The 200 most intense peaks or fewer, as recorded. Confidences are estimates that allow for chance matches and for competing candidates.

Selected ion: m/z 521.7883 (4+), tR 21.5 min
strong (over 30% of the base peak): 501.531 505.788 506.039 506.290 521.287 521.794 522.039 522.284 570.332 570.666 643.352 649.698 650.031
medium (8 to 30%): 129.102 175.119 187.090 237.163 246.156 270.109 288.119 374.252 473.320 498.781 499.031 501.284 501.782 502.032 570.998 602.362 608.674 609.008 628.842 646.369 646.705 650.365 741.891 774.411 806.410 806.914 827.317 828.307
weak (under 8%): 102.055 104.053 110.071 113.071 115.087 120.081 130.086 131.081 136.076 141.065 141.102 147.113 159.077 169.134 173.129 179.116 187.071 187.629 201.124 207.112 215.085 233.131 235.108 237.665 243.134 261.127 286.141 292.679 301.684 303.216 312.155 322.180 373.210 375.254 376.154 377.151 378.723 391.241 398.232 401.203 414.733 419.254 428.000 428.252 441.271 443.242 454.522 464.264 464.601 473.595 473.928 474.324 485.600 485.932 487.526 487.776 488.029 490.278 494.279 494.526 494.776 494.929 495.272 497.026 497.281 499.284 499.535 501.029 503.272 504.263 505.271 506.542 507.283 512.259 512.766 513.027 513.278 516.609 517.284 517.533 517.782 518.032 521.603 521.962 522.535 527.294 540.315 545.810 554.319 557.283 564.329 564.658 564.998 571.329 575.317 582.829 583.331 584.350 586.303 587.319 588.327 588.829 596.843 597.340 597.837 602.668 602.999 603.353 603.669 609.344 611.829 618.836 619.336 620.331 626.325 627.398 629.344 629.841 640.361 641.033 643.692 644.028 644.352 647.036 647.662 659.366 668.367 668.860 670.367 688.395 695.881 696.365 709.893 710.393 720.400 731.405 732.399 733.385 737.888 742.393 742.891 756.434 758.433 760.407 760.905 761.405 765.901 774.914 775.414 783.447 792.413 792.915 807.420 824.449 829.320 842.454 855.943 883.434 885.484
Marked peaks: 102.055 -> immonium E, 104.053 -> immonium M, 175.119 -> y1, 179.116 -> y3-NH3²⁺, 187.629 -> y3²⁺, 233.131 -> a2, 237.163 -> y4²⁺, 237.665 -> y4²⁺+i, 246.156 -> y2, 261.127 -> b2, 292.679 -> y5-H2O²⁺, 301.684 -> y5²⁺, 312.155 -> b3-CH4SO, 374.252 -> y3, 375.254 -> y3+i, 376.154 -> b3, 414.733 -> y7²⁺, 428.000 -> y14⁴⁺, 428.252 -> int. EVKA, 473.320 -> y4, 474.324 -> y4+i, 494.929 -> b12³⁺, 505.788 -> p-CH4SO⁴⁺, 506.039 -> p-CH4SO⁴⁺+i, 506.290 -> p-CH4SO⁴⁺+2i, 506.542 -> p-CH4SO⁴⁺+3i, 513.278 -> int. IREN, 517.284 -> p-H2O⁴⁺, 517.533 -> p-NH3⁴⁺, 517.782 -> p-NH3⁴⁺+i, 518.032 -> p-NH3⁴⁺+2i, 570.332 -> y14³⁺, 570.666 -> y14³⁺+i, 570.998 -> y14³⁺+2i, 571.329 -> y14³⁺+3i, 584.350 -> y5-H2O, 602.362 -> y5, 608.674 -> y15³⁺, 609.008 -> y15³⁺+i, 609.344 -> y15³⁺+2i, 620.331 -> b10-NH3²⁺, 628.842 -> b10²⁺, 629.344 -> b10²⁺+i, 629.841 -> b10²⁺+2i, 646.369 -> y16³⁺, 646.705 -> y16³⁺+i, 647.036 -> y16³⁺+2i, 668.367 -> b11-H2O²⁺, 668.860 -> b11-NH3²⁺, 720.400 -> y12²⁺, 731.405 -> y6, 741.891 -> b12²⁺, 742.393 -> b12²⁺+i, 742.891 -> b12²⁺+2i, 806.410 -> b13²⁺, 806.914 -> b13²⁺+i, 807.420 -> b13²⁺+2i, 855.943 -> b14²⁺
Ranked matches:
- M[+15.9949]LDIRVIRENPEEVKAR | 99%
Explained intensity: 42%
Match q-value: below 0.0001
Source protein: Serine--tRNA ligase (serS, B2UPP6)
Measured neutral mass: 2083.124 Da

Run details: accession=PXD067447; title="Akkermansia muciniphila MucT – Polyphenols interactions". Sample: Akkermansia muciniphila ATCC BAA-835. Sample details: strain: MucT (ATCC BAA-835); material: cells; medium: basal medium; treatment: vehicle control; time: 21 h. Digestion of the proteins employed trypsin. Recorded with HCD fragmentation (instrument: Orbitrap Exploris 480).